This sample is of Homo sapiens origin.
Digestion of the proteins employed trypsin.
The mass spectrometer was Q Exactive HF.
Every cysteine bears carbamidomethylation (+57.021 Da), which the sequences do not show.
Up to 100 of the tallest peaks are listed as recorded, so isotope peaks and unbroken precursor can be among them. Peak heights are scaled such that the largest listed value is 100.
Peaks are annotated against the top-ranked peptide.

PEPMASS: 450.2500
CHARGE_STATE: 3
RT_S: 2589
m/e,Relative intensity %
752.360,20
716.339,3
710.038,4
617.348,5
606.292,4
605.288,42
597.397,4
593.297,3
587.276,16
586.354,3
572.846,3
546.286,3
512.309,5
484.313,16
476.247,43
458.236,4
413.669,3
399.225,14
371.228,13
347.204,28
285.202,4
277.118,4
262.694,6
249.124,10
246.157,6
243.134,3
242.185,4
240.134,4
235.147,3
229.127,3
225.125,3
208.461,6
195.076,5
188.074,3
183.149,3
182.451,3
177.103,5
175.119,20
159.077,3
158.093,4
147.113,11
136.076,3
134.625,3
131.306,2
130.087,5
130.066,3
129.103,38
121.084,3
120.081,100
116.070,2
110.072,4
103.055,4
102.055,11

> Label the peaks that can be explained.
102.055 → E immonium
120.081 → F immonium
121.084 → F immonium+i
158.093 → y1-NH3
175.119 → y1
225.125 → int(EL-H2O)
229.127 → y2-NH3
242.185 → b2
243.134 → int(EL)
246.157 → y2
249.124 → int(FE-CO)
277.118 → int(FE)
347.204 → y3
371.228 → b3
458.236 → y4-H2O
476.247 → y4
484.313 → b4
587.276 → y5-H2O
597.397 → b5
605.288 → y5
606.292 → y5+i
752.360 → y6

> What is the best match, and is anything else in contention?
{"LKELIFEETAR": "probable"}